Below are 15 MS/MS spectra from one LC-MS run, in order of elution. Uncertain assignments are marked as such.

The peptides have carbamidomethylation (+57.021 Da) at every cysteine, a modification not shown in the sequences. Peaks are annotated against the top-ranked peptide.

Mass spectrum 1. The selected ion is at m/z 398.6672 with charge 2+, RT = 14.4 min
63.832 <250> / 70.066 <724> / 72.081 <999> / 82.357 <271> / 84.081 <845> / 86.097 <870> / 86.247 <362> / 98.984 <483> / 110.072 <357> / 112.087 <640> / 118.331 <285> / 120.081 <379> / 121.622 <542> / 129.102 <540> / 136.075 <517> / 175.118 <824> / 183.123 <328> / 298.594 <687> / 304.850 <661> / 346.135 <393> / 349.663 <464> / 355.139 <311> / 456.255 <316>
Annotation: -
Sequence: unassigned

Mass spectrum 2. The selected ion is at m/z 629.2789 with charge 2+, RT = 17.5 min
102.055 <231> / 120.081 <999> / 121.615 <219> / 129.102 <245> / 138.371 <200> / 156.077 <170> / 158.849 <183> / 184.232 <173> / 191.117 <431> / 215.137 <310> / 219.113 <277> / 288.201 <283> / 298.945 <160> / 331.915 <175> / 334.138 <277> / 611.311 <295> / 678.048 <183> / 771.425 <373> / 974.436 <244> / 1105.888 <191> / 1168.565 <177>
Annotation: -
Sequence: unidentified

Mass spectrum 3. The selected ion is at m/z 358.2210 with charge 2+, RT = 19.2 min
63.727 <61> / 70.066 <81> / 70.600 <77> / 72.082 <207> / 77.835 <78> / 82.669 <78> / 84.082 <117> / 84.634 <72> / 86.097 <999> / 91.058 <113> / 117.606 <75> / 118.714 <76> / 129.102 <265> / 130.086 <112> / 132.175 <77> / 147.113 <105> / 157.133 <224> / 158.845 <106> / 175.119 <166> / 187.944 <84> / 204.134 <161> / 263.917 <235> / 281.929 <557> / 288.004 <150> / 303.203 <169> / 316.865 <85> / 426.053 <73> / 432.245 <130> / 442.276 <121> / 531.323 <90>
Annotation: imm. L/I (86.097), y(1)-18 (129.102), a(2) (157.133), imm. V (72.082), y(3) (303.203), y(2) (204.134), y(4) (432.245), imm. K-17 (84.082), y(1)-17 (130.086), y(1) (147.113)
Sequence: IAVEVGK (90%)

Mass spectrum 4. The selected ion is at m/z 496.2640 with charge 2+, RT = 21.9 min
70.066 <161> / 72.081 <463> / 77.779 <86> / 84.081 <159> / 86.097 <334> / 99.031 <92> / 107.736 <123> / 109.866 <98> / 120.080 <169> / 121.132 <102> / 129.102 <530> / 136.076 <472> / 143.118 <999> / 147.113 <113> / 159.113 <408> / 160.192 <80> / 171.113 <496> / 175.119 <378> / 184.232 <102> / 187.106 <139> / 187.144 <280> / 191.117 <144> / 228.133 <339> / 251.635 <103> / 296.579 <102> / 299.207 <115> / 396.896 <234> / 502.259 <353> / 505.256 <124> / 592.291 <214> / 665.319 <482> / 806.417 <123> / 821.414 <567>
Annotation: a(2) (143.118), y(7) (821.414), b(2) (171.113), y(5) (665.319), imm. Y (136.076), imm. V (72.081), y(1) (175.119), y(4) (502.259), b(3) (228.133), imm. P (70.066), y(4)^2+ (251.635)
Sequence: AVGVYPTER (85%) or other (15%)

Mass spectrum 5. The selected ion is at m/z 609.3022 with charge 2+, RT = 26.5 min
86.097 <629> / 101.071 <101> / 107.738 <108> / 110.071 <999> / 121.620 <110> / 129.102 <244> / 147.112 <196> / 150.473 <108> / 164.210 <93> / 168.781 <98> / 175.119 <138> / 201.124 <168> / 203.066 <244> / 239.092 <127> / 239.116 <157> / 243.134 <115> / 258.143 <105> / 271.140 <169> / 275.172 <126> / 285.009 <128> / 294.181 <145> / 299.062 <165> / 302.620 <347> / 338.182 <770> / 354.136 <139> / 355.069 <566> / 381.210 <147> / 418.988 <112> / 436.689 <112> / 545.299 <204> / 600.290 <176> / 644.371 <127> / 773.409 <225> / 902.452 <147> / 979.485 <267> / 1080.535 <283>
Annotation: imm. L/I (86.097), y(1)-18 (129.102), b(2) (203.066), y(7) (773.409), y(5) (545.299), y(1) (147.112), precursor-18^2+ (600.290), int. VGN (271.140), y(8) (902.452), y(6) (644.371), y(2) (275.172), y(2)-17 (258.143), imm. Q (101.071)
Sequence: SDLEEVGNVQK (98%)

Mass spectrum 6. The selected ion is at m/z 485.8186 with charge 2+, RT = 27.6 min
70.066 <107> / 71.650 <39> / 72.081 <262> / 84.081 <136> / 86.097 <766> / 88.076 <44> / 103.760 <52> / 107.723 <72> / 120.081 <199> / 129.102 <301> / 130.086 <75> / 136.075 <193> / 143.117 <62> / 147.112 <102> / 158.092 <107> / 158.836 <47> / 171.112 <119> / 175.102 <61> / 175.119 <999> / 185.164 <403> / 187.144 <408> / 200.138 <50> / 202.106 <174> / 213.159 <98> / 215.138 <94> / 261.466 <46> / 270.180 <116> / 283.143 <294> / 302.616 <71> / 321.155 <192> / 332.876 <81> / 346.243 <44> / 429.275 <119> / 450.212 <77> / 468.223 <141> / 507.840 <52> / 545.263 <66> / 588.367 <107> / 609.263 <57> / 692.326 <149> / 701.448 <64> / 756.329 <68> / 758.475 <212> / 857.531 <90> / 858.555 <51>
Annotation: imm. L/I (86.097), a(2) (185.164), y(1)-18 (129.102), imm. V (72.081), y(7) (758.475), imm. K-17 (84.081), b(3) (270.180), y(5) (588.367), y(1) (147.112), b(2) (213.159), y(1)-17 (130.086), y(6) (701.448), y(3) (346.243)
Sequence: VIGIELAKK (75%) or other (25%)

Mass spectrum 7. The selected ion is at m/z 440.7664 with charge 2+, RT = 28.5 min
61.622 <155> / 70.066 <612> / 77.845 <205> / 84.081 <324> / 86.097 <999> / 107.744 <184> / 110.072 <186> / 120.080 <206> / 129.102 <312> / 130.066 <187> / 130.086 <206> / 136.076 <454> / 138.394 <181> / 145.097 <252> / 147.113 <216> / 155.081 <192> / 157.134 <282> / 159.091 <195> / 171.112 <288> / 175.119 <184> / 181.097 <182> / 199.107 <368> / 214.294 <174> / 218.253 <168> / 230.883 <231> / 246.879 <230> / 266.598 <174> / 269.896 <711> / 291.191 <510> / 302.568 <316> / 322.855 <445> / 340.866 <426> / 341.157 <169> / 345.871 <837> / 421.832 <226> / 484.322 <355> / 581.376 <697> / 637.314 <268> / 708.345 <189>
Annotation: imm. L/I (86.097), y(5) (581.376), imm. P (70.066), y(5)^2+ (291.191), b(2) (199.107), y(4) (484.322), a(2) (171.112), y(1) (175.119), b(2)-18 (181.097)
Sequence: TPTPPVLR (65%) or other (35%)

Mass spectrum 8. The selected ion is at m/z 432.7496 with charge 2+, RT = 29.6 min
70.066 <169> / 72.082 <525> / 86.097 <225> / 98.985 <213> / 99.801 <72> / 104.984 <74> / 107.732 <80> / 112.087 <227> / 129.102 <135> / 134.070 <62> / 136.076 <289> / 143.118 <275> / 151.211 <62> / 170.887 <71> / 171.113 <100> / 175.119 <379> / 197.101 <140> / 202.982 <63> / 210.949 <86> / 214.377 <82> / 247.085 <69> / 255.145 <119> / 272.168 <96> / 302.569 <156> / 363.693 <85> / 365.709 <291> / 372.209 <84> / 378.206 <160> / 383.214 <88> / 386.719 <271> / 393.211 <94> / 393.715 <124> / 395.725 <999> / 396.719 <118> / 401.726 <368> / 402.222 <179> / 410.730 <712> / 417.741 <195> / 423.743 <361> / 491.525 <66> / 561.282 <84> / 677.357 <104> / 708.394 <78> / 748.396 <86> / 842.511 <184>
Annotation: -
Sequence: no peptide assigned

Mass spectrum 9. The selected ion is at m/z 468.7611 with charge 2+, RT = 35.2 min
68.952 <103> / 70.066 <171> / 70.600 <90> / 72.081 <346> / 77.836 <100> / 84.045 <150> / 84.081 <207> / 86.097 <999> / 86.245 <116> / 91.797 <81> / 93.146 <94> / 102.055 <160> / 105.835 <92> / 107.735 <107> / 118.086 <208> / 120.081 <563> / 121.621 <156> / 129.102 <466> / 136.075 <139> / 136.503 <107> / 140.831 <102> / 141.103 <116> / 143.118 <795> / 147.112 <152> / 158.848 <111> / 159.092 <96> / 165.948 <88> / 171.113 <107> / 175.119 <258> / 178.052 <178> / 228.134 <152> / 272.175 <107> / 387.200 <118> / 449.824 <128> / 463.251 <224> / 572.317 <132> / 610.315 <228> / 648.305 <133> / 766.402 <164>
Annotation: imm. L/I (86.097), a(2) (143.118), imm. F (120.081), y(1)-18 (129.102), imm. V (72.081), y(6) (610.315), y(5) (463.251), imm. K-17 (84.081), y(8) (766.402), y(1) (147.112), b(3) (228.134), b(2) (171.113)
Sequence: GIGVFGTSAK (85%) or other (15%)

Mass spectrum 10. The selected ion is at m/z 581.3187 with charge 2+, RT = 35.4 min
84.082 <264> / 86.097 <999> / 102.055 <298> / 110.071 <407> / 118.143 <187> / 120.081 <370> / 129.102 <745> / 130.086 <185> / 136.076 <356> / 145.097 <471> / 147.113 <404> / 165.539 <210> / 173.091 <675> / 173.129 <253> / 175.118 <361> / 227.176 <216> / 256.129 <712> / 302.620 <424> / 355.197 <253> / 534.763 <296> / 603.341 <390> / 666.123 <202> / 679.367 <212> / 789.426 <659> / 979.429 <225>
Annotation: -
Sequence: not identified

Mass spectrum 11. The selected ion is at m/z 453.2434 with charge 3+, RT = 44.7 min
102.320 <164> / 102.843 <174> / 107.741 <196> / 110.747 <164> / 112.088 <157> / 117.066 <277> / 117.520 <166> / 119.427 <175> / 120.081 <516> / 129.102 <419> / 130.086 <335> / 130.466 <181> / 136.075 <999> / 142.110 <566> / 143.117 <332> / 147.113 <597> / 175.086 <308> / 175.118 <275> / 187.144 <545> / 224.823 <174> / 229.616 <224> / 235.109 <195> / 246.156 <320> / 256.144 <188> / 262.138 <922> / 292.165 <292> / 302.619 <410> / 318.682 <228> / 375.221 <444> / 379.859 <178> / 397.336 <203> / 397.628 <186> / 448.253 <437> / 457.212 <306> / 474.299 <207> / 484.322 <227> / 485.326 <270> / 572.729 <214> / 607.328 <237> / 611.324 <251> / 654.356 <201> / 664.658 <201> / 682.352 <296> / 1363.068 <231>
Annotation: -
Sequence: no confident match

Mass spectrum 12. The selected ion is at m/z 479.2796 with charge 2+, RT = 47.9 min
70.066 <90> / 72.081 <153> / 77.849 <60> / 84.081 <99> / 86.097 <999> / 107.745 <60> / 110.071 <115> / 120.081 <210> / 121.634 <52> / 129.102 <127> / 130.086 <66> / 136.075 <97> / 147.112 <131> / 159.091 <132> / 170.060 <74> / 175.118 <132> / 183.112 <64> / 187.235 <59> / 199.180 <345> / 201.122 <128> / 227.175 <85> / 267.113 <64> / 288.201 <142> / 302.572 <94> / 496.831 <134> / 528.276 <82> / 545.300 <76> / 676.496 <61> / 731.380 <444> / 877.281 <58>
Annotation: imm. L/I (86.097), y(5) (731.380), a(2) (199.180), y(2) (288.201), y(1) (175.118), imm. W (159.091), b(2) (227.175), y(4)-17 (528.276), y(4) (545.300)
Sequence: IIWQEIR (65%) or other (35%)

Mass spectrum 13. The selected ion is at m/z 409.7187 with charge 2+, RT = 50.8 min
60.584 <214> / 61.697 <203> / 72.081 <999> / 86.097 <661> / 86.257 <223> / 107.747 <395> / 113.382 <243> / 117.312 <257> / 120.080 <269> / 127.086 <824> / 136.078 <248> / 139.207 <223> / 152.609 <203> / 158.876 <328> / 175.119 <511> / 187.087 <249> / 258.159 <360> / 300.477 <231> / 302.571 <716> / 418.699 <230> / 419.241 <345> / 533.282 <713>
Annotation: -
Sequence: no peptide assigned

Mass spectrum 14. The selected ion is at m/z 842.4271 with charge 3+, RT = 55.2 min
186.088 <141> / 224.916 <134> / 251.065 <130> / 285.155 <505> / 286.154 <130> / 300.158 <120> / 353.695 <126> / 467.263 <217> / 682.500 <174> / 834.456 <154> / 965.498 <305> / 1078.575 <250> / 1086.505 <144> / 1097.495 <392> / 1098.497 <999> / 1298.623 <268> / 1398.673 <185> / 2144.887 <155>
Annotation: -
Sequence: unknown

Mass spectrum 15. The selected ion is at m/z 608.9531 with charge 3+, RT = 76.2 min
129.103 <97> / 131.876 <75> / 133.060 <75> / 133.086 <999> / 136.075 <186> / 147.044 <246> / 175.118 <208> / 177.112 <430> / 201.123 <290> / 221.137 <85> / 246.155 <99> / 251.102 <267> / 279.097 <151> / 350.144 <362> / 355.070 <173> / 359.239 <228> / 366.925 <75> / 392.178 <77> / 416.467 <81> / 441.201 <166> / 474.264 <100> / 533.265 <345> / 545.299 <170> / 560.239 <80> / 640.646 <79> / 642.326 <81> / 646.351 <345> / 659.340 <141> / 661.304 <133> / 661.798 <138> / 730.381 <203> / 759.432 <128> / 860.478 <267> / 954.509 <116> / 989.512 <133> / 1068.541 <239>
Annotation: -
Sequence: unassigned

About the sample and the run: Organism: Aspergillus brasiliensis CBS 101740. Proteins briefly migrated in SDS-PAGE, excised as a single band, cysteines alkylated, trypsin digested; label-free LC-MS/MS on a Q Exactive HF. The proteins had been digested by trypsin. The data come from Q Exactive HF.